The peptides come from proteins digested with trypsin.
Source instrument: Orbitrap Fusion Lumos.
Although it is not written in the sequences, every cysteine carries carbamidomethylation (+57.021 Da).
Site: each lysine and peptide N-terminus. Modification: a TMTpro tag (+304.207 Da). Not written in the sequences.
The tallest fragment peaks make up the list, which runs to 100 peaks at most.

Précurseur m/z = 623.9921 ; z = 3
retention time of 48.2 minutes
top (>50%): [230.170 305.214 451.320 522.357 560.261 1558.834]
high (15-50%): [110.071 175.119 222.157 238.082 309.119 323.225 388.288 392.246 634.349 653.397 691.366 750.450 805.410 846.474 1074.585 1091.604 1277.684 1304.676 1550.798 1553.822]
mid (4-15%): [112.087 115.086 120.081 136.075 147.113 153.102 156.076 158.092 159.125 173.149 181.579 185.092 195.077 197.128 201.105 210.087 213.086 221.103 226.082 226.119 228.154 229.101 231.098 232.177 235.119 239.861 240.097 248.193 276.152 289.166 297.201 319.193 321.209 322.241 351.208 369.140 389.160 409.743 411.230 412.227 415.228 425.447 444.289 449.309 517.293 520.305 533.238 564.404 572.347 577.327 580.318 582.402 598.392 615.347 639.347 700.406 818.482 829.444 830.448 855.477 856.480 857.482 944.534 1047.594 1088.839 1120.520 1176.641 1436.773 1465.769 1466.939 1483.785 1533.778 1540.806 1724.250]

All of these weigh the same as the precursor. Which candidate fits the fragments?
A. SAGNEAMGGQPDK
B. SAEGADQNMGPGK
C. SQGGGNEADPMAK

Final answer: C, SQGGGNEADPMAK. Tally of matched b and y ions: 4 for A, 2 for B and 11 for C.

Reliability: 99%
Peak identities: [(451.320, "y1+"), (522.357, "y2+"), (653.397, "y3+"), (750.450, "y4+"), (392.246, "b1+"), (520.305, "b2+"), (577.327, "b3+"), (634.349, "b4+"), (691.366, "b5+"), (805.410, "b6+"), (1120.520, "b9+"), (305.214, "cleaved tag")]